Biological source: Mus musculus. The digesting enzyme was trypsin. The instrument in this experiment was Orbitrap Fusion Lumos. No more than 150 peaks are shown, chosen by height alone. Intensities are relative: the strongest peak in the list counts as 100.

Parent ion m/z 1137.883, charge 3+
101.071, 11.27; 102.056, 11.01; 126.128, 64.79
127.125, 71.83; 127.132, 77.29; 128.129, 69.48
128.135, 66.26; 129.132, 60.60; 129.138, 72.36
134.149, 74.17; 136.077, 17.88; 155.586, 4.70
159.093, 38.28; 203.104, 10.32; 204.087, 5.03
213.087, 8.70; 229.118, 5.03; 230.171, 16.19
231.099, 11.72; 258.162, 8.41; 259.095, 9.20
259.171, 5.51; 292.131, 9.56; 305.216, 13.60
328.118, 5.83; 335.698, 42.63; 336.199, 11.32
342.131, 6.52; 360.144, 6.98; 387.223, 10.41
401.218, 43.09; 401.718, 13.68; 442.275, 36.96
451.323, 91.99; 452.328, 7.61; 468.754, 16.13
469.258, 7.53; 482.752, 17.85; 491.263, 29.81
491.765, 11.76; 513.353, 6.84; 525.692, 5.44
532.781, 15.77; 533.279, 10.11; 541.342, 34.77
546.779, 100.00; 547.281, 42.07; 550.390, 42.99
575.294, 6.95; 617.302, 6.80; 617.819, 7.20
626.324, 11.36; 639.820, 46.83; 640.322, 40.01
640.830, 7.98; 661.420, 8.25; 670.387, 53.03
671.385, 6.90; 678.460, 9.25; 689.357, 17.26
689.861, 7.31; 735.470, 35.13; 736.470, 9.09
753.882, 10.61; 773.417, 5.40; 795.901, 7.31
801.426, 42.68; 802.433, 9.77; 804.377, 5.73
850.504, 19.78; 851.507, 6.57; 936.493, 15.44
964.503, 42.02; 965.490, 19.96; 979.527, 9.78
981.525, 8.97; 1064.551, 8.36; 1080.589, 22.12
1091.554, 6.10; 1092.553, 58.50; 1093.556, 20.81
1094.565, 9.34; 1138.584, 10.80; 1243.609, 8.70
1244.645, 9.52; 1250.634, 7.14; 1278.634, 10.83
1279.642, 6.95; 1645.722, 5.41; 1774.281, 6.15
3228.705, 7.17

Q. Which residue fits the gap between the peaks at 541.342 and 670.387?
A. Subtraction gives 129.045, which matches the residue mass of glutamate (E) (129.043).

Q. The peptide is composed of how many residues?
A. Residues: 23.

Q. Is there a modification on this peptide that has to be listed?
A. Yes (a TMTpro tag on the N-terminus and a TMTpro tag on K23).

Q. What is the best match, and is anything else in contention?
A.
* [TMTpro]-HVEMYQWVETEESSEYTEDGQVK[TMTpro] (almost certain, 99%)

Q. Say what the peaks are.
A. 101.071 = imm Q; 102.056 = imm E; 126.128 = tag reporter; 127.125 = tag reporter; 127.132 = tag reporter; 128.129 = tag reporter; 128.135 = tag reporter; 129.132 = tag reporter; 129.138 = tag reporter; 134.149 = tag reporter; 136.077 = imm Y; 159.093 = imm W; 203.104 = int. ET-CO; 213.087 = int. ET-H2O; 229.118 = int. VE; 231.099 = int. ET; 259.095 = int. EE; 292.131 = int. YQ; 305.216 = tag ion; 335.698 = b3^2+; 336.199 = b3^2+ M+1; 342.131 = int. ETE-H2O; 360.144 = int. ETE; 401.218 = b4^2+; 401.718 = b4^2+ M+1; 442.275 = b1; 451.323 = y1; 452.328 = y1 M+1; 482.752 = b5^2+; 513.353 = a2; 541.342 = b2; 546.779 = b6^2+; 547.281 = b6^2+ M+1; 550.390 = y2; 639.820 = b7^2+; 640.322 = b7^2+ M+1; 661.420 = y3-NH3; 670.387 = b3; 671.385 = b3 M+1; 678.460 = y3; 689.357 = b8^2+; 689.861 = b8^2+ M+1; 735.470 = y4; 736.470 = y4 M+1; 753.882 = b9^2+; 801.426 = b4; 802.433 = b4 M+1; 850.504 = y5; 851.507 = y5 M+1; 936.493 = a5; 964.503 = b5; 979.527 = y6; 1064.551 = a6; 1080.589 = y7; 1092.553 = b6; 1093.556 = b6 M+1; 1094.565 = b6 M+2; 1250.634 = a7; 1278.634 = b7; 1279.642 = b7 M+1

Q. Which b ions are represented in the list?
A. b1, b2, b3, b4, b5, b6, b7, b8 and b9.